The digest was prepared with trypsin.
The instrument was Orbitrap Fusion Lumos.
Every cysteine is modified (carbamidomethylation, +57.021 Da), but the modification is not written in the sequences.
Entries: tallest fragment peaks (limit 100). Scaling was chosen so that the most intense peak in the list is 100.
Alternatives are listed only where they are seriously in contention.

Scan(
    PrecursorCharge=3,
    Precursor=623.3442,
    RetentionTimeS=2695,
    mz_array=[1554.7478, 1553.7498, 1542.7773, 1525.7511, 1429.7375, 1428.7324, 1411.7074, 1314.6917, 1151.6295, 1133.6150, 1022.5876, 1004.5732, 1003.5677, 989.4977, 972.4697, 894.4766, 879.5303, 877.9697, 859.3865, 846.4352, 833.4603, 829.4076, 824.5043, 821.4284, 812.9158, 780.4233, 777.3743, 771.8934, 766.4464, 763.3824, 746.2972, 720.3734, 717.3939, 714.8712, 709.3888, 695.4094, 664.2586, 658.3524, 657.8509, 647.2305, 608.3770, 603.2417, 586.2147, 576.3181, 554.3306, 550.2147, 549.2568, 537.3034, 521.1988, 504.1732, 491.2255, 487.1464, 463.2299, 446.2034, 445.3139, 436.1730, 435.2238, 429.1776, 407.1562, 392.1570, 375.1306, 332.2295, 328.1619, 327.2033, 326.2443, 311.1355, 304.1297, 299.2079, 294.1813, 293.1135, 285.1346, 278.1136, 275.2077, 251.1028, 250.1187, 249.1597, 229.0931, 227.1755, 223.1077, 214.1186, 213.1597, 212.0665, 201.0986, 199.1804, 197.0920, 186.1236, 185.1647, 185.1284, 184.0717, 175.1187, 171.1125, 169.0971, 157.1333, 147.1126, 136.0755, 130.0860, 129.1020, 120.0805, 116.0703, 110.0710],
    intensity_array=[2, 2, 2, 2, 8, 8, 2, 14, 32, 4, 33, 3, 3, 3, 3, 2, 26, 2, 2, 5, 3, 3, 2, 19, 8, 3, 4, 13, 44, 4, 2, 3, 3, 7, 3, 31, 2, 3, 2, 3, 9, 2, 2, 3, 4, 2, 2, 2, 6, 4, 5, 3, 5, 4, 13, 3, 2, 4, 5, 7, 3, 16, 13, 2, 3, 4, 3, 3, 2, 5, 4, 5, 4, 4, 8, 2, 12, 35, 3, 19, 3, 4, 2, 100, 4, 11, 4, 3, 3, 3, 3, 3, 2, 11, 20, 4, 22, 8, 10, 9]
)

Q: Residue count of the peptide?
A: The peptide has 16 residues.

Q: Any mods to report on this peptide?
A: Yes, modified as follows: methylation on E8.

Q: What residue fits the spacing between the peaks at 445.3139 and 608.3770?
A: The gap amounts to 163.0631; the matching residue is tyrosine (Y) at residue mass 163.0633.

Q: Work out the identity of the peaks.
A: 129.1020 = y1-H2O; 130.0860 = y1-NH3; 136.0755 = immonium Y; 147.1126 = y1; 157.1333 = internal LA-CO; 171.1125 = internal LG; 185.1284 = internal LA; 185.1647 = internal IV-CO; 186.1236 = internal GK; 199.1804 = a2; 201.0986 = internal NN-CO; 213.1597 = internal IV; 214.1186 = internal VN; 223.1077 = internal SY-CO; 227.1755 = b2; 229.0931 = internal NN; 250.1187 = internal NY-CO; 251.1028 = internal SY; 275.2077 = y2; 278.1136 = internal NY; 293.1135 = internal YE; 299.2079 = internal LGK; 326.2443 = b3; 327.2033 = internal IVN; 328.1619 = internal VNN; 332.2295 = y3; 392.1570 = internal NNY; 407.1562 = internal NYE; 435.2238 = internal LASY; 436.1730 = internal YEE[+14.0157]; 445.3139 = y4; 491.2255 = internal VNNY; 521.1988 = internal NNYE; 537.3034 = b5-NH3; 549.2568 = internal YEE[+14.0157]L; 550.2147 = internal NYEE[+14.0157]; 554.3306 = b5; 576.3181 = y10²⁺; 608.3770 = y5; 657.8509 = y11²⁺; 658.3524 = y11²⁺ iso1; 695.4094 = y6; 714.8712 = y12²⁺; 717.3939 = b6; 763.3824 = y13-NH3²⁺; 766.4464 = y7; 771.8934 = y13²⁺; 812.9158 = y14-NH3²⁺; 821.4284 = y14²⁺; 829.4076 = b7-NH3; 846.4352 = b7; 877.9697 = y15²⁺; 879.5303 = y8; 972.4697 = b8-NH3; 989.4977 = b8; 1004.5732 = y9-H2O; 1022.5876 = y9; 1133.6150 = y10-H2O; 1151.6295 = y10; 1314.6917 = y11; 1411.7074 = y12-NH3; 1428.7324 = y12; 1429.7375 = y12 iso1; 1525.7511 = y13-NH3; 1542.7773 = y13

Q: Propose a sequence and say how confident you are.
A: LIVNNYEE[+14.0157]LASYLGKK
Estimated confidence: 90%

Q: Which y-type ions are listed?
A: y1, y2, y3, y4, y5, y6, y7, y8, y9, y10, y11, y12, y13, y14 and y15.